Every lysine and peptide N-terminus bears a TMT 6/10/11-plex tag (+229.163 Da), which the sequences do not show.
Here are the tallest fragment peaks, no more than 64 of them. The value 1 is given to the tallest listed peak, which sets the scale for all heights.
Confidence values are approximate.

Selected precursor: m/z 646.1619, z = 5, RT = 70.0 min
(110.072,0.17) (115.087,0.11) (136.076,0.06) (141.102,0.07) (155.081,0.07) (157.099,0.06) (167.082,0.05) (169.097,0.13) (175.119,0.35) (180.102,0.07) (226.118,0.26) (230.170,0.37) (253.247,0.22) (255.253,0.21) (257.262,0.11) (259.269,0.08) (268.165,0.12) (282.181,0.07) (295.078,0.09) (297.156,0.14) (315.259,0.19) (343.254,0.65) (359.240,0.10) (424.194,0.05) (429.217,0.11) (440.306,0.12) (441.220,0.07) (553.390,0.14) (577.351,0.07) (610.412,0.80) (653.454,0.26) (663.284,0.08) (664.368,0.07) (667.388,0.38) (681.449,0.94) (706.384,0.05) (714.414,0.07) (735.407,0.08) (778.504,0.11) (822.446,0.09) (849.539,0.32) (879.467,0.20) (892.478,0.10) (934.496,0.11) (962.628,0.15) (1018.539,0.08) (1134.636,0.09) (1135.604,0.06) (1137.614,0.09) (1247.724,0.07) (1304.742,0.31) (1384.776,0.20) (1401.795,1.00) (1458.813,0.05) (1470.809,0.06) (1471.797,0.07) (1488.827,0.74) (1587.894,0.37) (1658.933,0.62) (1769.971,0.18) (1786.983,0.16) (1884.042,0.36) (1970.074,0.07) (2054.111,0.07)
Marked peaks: 175.119 is y1, 441.220 is y3, 667.388 is y5, 879.467 is y7, 1134.636 is y9, 1247.724 is y10, 1304.742 is y11, 1401.795 is y12, 1488.827 is y13, 1587.894 is y14, 1658.933 is y15, 1786.983 is y16, 1884.042 is y17, 343.254 is b1, 440.306 is b2, 553.390 is b3, 610.412 is b4, 681.449 is b5, 778.504 is b6, 849.539 is b7, 962.628 is b8, 424.194 is y3-NH3, 1018.539 is y8-NH3, 1384.776 is y12-NH3, 1470.809 is y13-H2O, 1471.797 is y13-NH3, 1769.971 is y16-NH3, 2054.111 is y19-CH4SO, 315.259 is a1, 653.454 is a5, 141.102 is internal AP-CO, 155.081 is internal PG, 169.097 is internal AP, 226.118 is internal PQ, 268.165 is internal PLG, 282.181 is internal PAL, 295.078 is internal M(ox)M(ox), 297.156 is internal PQA, 429.217 is internal PALM(ox), 663.284 is internal PALM(ox)M(ox)S, 110.072 is immonium H, 230.170 is whole tag
Interpretation: LPLGAPALM(ox)M(ox)SPQAVSPGLVRPDLLHER (confidence 0.99)
Modified residues: oxidation on M9 and oxidation on M10 | Monoisotopic mass: 3225.7569 Da | Mass error: +5.0 ppm | Bond coverage: 21 of 27 | Protein's organism: Pisum sativum | Order taken from the database: M9-S11, V20-R21, P22-D23, H26-E27

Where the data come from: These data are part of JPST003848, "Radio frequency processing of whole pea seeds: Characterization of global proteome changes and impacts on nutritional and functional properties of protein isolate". Taxon: Lathyrus oleraceus subsp. oleraceus. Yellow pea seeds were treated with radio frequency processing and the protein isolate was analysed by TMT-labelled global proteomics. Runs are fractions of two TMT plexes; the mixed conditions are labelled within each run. Sample details: material: seed protein isolate. Protease for the digest: trypsin. Instrument | Q Exactive.